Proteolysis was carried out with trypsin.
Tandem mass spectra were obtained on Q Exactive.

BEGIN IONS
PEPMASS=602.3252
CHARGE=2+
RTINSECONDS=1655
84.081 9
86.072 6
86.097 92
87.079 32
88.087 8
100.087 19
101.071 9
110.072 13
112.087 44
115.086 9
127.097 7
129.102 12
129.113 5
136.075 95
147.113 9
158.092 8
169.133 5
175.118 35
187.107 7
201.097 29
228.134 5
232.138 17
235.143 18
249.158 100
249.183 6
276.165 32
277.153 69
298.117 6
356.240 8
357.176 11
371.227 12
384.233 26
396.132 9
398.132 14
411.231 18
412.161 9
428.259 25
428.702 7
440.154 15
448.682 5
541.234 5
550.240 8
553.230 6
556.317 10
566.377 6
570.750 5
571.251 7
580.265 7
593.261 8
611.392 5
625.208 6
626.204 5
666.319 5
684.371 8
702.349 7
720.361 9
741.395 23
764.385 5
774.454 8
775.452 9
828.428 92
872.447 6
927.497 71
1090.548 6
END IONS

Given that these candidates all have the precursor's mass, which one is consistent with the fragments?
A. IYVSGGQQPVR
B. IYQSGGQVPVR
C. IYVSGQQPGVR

C: IYVSGQQPGVR.

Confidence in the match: 99%
Explained peaks:
- 86.097: Imm-L/I
- 101.071: Imm-Q
- 112.087: Imm-R-NH3
- 129.113: Imm-R
- 136.075: Imm-Y
- 158.092: y1-NH3
- 175.118: y1
- 187.107: int. VS
- 249.158: a2
- 277.153: b2
- 411.231: y4-NH3
- 428.259: y4
- 556.317: y5
- 684.371: y6
- 741.395: y7
- 828.428: y8
- 927.497: y9
- 1090.548: y10